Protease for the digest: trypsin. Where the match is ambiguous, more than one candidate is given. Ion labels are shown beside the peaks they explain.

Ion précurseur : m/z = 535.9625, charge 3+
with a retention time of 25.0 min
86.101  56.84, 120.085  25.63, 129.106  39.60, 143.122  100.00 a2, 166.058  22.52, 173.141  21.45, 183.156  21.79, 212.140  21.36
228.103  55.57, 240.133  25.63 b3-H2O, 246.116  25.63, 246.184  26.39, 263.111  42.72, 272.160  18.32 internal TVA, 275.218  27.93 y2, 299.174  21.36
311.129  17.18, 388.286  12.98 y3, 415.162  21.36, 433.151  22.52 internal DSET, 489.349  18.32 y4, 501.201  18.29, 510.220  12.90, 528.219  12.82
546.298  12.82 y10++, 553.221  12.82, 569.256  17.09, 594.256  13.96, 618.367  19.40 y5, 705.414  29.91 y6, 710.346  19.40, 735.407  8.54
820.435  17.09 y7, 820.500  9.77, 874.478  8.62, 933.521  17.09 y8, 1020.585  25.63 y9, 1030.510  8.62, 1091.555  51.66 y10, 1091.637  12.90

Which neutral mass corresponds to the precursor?
1604.866 Da, where the mass equals 3 times (m/z − 1.00728).

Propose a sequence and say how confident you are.
* GLSGTVASLDSETLKK | 99%

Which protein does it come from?
OmpP1/FadL family transporter (RGC53_03535, A0AAW8XF02, Helicobacter pylori), residues 462 to 477 (other genes whose proteins hold it: 32).

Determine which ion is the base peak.
mz=143.122; ion=a2; description=the first 2 residues (GL), charge 1+, minus CO

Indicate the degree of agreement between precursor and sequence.
Against the calculated m/z of 535.9613, the error is +2.2 ppm.

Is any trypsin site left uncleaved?
Missed cleavages: 1; C-terminal to K15.